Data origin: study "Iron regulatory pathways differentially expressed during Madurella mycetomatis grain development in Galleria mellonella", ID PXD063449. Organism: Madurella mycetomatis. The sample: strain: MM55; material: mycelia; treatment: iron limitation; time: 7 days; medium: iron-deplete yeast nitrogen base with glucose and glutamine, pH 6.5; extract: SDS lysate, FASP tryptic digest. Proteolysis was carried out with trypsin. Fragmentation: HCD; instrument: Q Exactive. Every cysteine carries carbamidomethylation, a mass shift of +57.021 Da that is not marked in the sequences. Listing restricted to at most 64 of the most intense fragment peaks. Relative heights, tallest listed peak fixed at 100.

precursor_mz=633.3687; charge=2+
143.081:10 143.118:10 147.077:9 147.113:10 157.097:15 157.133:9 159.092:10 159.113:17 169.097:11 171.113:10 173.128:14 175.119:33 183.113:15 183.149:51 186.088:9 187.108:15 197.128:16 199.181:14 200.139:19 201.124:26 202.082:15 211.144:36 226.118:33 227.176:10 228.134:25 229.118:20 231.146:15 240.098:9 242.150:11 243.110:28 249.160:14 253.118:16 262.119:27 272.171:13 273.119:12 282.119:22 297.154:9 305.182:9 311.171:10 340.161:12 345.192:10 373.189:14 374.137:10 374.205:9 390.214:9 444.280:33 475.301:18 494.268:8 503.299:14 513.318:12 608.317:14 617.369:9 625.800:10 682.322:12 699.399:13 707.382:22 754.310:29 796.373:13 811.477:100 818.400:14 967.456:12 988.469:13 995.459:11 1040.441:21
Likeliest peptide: VGGQLPQNIALR (45%)
Peak assignments:
143.081 10 ?
143.118 10 ?
147.077 9 ?
147.113 10 ?
157.097 15 b2
157.133 9 ?
159.092 10 ?
159.113 17 ?
169.097 11 ?
171.113 10 ?
173.128 14 ?
175.119 33 y1
183.113 15 ?
183.149 51 ?
186.088 9 ?
187.108 15 ?
197.128 16 ?
199.181 14 ?
200.139 19 ?
201.124 26 ?
202.082 15 ?
211.144 36 ?
226.118 33 ?
227.176 10 ?
228.134 25 ?
229.118 20 ?
231.146 15 ?
240.098 9 ?
242.150 11 ?
243.110 28 ?
249.160 14 ?
253.118 16 ?
262.119 27 ?
272.171 13 ?
273.119 12 ?
282.119 22 ?
297.154 9 ?
305.182 9 ?
311.171 10 ?
340.161 12 ?
345.192 10 ?
373.189 14 ?
374.137 10 ?
374.205 9 ?
390.214 9 ?
444.280 33 ?
475.301 18 ?
494.268 8 ?
503.299 14 ?
513.318 12 ?
608.317 14 ?
617.369 9 ?
625.800 10 ?
682.322 12 ?
699.399 13 ?
707.382 22 ?
754.310 29 ?
796.373 13 ?
811.477 100 y7
818.400 14 ?
967.456 12 ?
988.469 13 ?
995.459 11 ?
1040.441 21 ?